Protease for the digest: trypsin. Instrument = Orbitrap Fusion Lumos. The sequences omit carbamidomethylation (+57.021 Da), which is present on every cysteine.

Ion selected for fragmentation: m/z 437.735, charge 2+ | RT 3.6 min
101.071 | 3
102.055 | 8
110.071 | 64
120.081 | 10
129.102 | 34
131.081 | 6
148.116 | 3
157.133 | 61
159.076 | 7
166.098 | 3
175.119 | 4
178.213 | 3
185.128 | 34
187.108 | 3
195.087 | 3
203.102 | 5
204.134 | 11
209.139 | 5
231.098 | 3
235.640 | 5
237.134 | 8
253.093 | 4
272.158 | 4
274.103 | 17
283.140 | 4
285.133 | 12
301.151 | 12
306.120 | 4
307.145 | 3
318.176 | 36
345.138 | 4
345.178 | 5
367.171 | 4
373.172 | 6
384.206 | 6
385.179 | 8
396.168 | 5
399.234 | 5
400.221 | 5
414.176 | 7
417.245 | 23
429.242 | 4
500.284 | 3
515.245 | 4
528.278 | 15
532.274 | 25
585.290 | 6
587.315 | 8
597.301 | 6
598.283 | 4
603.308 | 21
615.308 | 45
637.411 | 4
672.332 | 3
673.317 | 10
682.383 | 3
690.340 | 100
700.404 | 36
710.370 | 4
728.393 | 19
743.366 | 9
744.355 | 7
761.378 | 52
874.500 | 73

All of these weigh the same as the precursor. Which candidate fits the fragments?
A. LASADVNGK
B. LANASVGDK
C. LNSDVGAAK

Select A (LASADVNGK). Matched b and y ions per candidate: 9 for A, 3 for B and 1 for C.

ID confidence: 99%
Fragment assignments: 129.102 (y_1-H2O), 131.081 (internal-AS-CO), 157.133 (a_2), 159.076 (internal-AS), 185.128 (b_2), 187.108 (y_2-NH3), 204.134 (y_2), 272.158 (b_3), 274.103 (internal-SAD), 301.151 (y_3-NH3), 318.176 (y_3), 345.138 (internal-ASAD), 373.172 (internal-SADV), 399.234 (y_4-H2O), 400.221 (y_4-NH3), 417.245 (y_4), 515.245 (y_5-NH3), 532.274 (y_5), 603.308 (y_6), 672.332 (y_7-H2O), 673.317 (y_7-NH3), 690.340 (y_7), 743.366 (y_8-H2O), 744.355 (y_8-NH3), 761.378 (y_8)